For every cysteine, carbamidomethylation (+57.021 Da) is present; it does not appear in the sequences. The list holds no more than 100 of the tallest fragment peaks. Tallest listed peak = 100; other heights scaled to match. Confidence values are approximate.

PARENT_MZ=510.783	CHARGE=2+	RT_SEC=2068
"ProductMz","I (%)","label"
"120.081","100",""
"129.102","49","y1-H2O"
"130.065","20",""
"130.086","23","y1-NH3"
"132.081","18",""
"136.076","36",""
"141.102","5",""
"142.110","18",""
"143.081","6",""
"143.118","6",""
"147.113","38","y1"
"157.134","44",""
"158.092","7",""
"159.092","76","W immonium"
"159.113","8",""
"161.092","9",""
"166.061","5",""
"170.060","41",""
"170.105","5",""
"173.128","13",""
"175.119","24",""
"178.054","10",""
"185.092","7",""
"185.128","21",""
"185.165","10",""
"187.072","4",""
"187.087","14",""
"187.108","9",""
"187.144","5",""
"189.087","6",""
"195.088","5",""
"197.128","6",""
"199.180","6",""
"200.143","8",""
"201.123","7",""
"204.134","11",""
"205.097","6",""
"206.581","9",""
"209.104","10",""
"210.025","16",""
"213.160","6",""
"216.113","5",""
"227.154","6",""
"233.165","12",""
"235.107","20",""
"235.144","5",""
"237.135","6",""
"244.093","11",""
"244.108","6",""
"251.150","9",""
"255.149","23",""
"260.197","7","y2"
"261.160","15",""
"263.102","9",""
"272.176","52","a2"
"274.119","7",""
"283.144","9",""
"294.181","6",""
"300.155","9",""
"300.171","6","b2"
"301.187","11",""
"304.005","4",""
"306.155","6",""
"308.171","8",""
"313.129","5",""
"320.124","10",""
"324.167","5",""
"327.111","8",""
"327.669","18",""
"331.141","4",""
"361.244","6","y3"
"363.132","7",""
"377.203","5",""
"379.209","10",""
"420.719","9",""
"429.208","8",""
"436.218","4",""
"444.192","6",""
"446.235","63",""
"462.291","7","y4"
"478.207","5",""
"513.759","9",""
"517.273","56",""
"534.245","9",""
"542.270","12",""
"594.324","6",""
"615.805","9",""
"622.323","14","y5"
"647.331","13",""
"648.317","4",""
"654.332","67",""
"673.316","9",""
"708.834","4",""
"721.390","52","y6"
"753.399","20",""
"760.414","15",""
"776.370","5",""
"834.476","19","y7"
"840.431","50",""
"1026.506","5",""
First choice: WIVCTTLK (confidence 99%)
Backbone bonds with an ion: 7 of 7
Specificity: one end was not made by the enzyme

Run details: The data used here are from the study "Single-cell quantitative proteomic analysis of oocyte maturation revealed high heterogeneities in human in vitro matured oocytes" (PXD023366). Sample organism: Homo sapiens. Digestion was done with trypsin. Mass spectrometer: Q Exactive HF. Fragmentation method: HCD.